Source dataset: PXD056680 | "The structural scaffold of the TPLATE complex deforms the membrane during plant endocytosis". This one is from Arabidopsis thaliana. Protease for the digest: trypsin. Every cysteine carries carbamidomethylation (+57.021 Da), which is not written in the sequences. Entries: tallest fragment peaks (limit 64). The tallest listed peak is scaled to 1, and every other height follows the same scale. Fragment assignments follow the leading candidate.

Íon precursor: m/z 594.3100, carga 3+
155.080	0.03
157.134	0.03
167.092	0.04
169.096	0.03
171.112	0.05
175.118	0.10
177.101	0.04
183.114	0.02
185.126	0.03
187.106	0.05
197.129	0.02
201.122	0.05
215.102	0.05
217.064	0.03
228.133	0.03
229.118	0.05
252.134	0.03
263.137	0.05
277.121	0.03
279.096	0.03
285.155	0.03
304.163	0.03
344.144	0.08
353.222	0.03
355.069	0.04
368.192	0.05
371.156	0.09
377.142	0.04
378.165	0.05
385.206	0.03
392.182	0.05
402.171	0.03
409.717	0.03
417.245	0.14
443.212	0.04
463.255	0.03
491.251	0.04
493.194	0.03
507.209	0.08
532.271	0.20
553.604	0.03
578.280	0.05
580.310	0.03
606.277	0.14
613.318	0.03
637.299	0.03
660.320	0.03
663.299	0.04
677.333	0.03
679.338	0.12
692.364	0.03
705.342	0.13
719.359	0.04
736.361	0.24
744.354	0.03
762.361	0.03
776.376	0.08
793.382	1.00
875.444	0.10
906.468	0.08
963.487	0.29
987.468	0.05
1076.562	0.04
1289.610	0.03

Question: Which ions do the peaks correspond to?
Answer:
y1	175.12
y2	304.16
y3	417.25
y4	532.27
y5	679.34
y6	736.36
y7	793.38
y8	906.47
y9	963.49
y10	1076.56
b2	215.10
b4	443.21
b5	606.28
b6	705.34
b8	875.44
a2	187.11
a5	578.28
LG internal	171.11
DL-CO internal	201.12
GIG internal	228.13
DL internal	229.12
YV internal	263.14
DY internal	279.10
GIGG internal	285.16
DLD internal	344.14
GGFD internal	377.14
DYV internal	378.17
LDY internal	392.18
LDYV internal	491.25
DLDY internal	507.21

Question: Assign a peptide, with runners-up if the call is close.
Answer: VDLDYVLGIGGFDLER, 99%

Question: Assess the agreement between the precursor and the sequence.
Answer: +2.2 ppm, based on a calculated m/z of 594.3087.